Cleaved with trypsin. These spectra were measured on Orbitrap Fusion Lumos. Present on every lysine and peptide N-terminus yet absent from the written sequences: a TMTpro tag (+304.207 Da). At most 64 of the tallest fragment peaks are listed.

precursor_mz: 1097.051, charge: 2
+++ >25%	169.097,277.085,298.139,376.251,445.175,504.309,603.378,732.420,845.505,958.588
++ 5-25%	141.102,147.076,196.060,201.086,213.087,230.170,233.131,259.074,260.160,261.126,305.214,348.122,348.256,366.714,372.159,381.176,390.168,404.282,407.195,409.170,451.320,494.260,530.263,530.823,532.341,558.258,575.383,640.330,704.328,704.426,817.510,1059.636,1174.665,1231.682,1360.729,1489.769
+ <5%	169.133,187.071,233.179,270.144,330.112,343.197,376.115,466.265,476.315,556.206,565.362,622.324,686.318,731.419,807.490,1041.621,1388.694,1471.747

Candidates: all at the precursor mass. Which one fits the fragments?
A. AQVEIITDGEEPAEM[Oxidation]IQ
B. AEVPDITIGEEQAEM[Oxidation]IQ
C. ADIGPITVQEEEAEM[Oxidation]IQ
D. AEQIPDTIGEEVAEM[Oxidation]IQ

AQVEIITDGEEPAEM[Oxidation]IQ, candidate A.

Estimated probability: 0.99
Labelled peaks: {"y1": 147.076, "y2": 260.160, "y3": 407.195, "y6": 704.328, "b1": 376.251, "b2": 504.309, "b3": 603.378, "b4": 732.420, "b5": 845.505, "b6": 958.588, "b7": 1059.636, "b8": 1174.665, "b9": 1231.682, "b10": 1360.729, "b11": 1489.769, "y3-CH4SO": 343.197, "y3-NH3": 390.168, "y6-CH4SO": 640.330, "y6-H2O": 686.318, "b7-H2O": 1041.621, "b11-H2O": 1471.747, "a1": 348.256, "a2": 476.315, "a3": 575.383, "a4": 704.426, "a5": 817.510, "int(PA-CO)": 141.102, "int(PA)": 169.097, "int(GE)": 187.071, "int(AE)": 201.086, "int(M[Oxidation]I-CO)": 233.131, "int(EM[Oxidation]-H2O)": 259.074, "int(M[Oxidation]I)": 261.126, "int(EM[Oxidation])": 277.085, "int(EPA)": 298.139, "int(AEM[Oxidation]-H2O)": 330.112, "int(AEM[Oxidation])": 348.122, "int(PAEM[Oxidation])": 445.175, "int(PAEM[Oxidation]I)": 558.258, "tag ion": 305.214}